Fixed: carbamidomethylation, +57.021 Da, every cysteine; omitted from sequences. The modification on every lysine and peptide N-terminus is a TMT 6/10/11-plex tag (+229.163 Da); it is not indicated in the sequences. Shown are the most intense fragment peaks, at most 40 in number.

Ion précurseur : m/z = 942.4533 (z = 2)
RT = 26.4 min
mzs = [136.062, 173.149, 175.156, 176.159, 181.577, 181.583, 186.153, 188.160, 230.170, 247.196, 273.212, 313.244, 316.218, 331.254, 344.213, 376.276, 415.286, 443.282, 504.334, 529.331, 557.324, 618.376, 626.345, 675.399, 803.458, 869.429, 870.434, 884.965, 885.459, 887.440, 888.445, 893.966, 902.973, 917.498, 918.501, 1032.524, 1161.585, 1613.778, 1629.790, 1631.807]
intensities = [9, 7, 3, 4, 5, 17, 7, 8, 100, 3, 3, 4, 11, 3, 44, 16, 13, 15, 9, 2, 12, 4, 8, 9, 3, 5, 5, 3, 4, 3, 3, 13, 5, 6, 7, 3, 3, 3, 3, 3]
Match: NVNS[+79.9663]QDNQGNQK
Estimated confidence: 0.99
Lower-ranked matches: none
Elemental formula: C67[13C]8H125N22[15N]2O30P; Calculated monoisotopic mass: 1882.8940 Da; Backbone bonds with an ion: 10 of 11; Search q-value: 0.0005; Source protein: ATP-dependent RNA helicase DHX57, putative (PF3D7_0310500, O77360); Protein positions: 2048-2059; Organism: Plasmodium falciparum; Order not shown by the fragments: S4-Q5
What each peak is: 230.170 tag ion, 344.213 b1, 376.276 y1, 443.282 b2, 415.286 a2, 557.324 b3, 316.218 a1, 675.399 y4, 504.334 y2, 626.345 b4-H3PO4, 917.498 y6, 869.429 b6-H3PO4, 618.376 y3, 803.458 y5, 1032.524 y7, 529.331 a3

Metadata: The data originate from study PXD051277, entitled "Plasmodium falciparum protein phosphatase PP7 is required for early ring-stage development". Sample origin: Plasmodium falciparum 3D7. The peptides come from proteins digested with trypsin. The instrument was Orbitrap Eclipse, and the fragmentation method was HCD.